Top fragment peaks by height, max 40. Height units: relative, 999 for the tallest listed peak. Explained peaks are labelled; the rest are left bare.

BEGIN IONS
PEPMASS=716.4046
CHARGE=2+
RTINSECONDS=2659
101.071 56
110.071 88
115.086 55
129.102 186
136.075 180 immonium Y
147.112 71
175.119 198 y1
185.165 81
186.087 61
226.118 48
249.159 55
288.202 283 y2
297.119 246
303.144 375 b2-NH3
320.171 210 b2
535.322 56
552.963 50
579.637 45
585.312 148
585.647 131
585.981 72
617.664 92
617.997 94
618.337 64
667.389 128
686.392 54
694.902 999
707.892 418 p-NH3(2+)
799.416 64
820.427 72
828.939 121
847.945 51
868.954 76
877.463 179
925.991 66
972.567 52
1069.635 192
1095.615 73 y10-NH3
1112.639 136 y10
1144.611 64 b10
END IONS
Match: YRPGTVALR[Deamidated]EIR, 0.35

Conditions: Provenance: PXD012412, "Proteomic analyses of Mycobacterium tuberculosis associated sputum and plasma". The study's record names Mycobacterium tuberculosis and Homo sapiens. Sample details: extract: FASP tryptic digest. The proteins had been digested by trypsin. Run on Q Exactive, fragmented with HCD.